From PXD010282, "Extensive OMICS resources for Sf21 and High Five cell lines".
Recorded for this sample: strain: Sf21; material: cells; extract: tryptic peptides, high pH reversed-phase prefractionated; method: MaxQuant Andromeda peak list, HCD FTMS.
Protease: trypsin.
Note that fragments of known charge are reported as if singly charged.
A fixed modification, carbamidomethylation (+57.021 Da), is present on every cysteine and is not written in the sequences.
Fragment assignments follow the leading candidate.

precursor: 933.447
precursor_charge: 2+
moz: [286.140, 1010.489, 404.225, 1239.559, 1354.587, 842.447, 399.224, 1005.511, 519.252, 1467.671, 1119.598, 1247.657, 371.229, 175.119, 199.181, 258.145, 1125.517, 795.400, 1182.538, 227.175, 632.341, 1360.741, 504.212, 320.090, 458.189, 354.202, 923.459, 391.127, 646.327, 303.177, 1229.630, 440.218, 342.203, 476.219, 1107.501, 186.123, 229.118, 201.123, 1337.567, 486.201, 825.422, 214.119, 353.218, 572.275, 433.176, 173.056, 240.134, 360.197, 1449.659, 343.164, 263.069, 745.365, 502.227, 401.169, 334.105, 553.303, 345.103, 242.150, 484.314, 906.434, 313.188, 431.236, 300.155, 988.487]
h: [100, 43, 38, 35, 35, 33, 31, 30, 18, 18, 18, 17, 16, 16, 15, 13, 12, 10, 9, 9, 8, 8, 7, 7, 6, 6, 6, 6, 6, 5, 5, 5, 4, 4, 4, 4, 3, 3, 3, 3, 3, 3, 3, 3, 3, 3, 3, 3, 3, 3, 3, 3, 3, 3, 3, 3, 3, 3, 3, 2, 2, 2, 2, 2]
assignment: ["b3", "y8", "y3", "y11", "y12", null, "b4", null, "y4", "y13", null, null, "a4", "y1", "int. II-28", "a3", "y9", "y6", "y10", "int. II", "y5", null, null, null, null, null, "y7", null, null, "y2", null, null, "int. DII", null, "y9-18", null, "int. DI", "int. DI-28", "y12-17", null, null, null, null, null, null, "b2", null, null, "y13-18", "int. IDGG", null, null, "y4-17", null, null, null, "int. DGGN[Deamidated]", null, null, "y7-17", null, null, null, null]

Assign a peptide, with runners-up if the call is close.
1. GDIIIDGGN[Deamidated]SQYIDTQR: 99%

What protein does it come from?
6-phosphogluconate dehydrogenase, decarboxylating (LOC118264560, A0A9R0CXX4, Spodoptera frugiperda), residues 97 to 113; it is shared, with other genes numbering 1.

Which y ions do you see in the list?
y1, y2, y3, y4, y5, y6, y7, y8, y9, y10, y11, y12 and y13.

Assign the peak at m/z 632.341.
The identity of the m/z 632.341 peak is y5: the last 5 residues (IDTQR), charge 1+.

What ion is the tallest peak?
The ion observed at m/z 286.140 is b3. It represents the first 3 residues (GDI), charge 1+.